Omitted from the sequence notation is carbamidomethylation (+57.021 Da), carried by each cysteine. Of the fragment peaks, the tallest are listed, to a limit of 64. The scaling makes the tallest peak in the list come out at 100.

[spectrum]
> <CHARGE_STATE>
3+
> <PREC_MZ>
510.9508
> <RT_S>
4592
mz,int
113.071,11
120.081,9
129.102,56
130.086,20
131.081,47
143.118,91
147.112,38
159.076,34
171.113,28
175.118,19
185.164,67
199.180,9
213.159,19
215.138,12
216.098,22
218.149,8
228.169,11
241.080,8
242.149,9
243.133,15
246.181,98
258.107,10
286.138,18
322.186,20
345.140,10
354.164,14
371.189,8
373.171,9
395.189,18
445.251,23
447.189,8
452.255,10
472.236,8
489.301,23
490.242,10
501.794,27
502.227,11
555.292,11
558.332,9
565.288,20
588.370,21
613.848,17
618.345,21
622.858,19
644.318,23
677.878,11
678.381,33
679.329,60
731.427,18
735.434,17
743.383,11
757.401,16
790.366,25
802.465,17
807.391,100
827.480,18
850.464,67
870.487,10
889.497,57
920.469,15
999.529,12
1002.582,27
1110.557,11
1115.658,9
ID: ASQELLSAIKEDVK - 99%
Calculated mass: 1529.8301 Da
Intensity explained: 39%
Bond coverage: 10 of 13
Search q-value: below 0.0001
Protein match: Isoleucine--tRNA ligase (ileS, A0ABM5LW45)
Precursor neutral mass: 1529.831 Da
Residues whose order the peaks leave open: A1-S2, K10-D12
Fragment annotation: 147.112 y1; 246.181 y2; 618.345 y5; 731.427 y6; 802.465 y7; 889.497 y8; 445.251 y8(2+); 1002.582 y9; 501.794 y9(2+); 1115.658 y10; 558.332 y10(2+); 622.858 y11(2+); 159.076 b2; 129.102 y1-18; 130.086 y1-17; 228.169 y2-18; 472.236 y4-18; 613.848 y11-18(2+); 677.878 y12-18(2+); 131.081 a2; 345.140 int SQE; 371.189 int QEL; 373.171 int KED
Probable co-eluting peptide: AVDFVGTIAK, 2+, precursor 510.79. Ions: 171.113 b2; 218.149 y2; 286.138 b3; 489.301 y5; 588.370 y6; 735.434 y7; 850.464 y8

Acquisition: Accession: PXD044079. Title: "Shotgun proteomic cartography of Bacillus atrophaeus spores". Source organism: Bacillus atrophaeus ATCC 9372. Enzymatic digestion was performed using trypsin. The instrument used was Q Exactive HF.